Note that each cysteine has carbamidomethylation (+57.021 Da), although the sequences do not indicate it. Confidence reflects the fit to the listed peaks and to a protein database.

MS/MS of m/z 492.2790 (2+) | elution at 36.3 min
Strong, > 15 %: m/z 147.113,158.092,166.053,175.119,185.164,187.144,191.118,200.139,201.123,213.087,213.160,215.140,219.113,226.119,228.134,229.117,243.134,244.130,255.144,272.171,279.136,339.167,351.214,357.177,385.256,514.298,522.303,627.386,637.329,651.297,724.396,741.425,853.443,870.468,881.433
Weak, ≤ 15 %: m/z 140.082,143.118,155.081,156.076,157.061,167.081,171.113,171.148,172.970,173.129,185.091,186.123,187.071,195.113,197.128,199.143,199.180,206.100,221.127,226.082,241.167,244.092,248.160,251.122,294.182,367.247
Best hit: LENLEIPR, confident
Elemental formula: C43H74N12O14 | Theoretical neutral mass: 982.5447 Da | Matched intensity: 52% | Cleavages seen: 7 of 7 | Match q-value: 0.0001
Ion assignments:
215.14	a2+
741.43	y6+
175.12	y1+
255.14	y2-NH3+
272.17	y2+
514.30	y4+
870.47	y7+
357.18	b3+
228.13	int(NL)
243.13	b2+
200.14	int(NL-CO)
385.26	y3+
627.39	y5+
724.40	y6-NH3+
158.09	y1-NH3+
853.44	y7-NH3+
339.17	b3-H2O+
226.08	int(EN-H2O)
244.09	int(EN)
367.25	y3-H2O+

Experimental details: Sample species: Madurella mycetomatis. The sample: strain: MM55; material: mycelia; treatment: iron limitation; time: 7 days; medium: iron-deplete yeast nitrogen base with glucose and glutamine, pH 6.5; extract: SDS lysate, FASP tryptic digest. Peptides were generated by digestion with trypsin. Instrument = Q Exactive; fragmentation = HCD.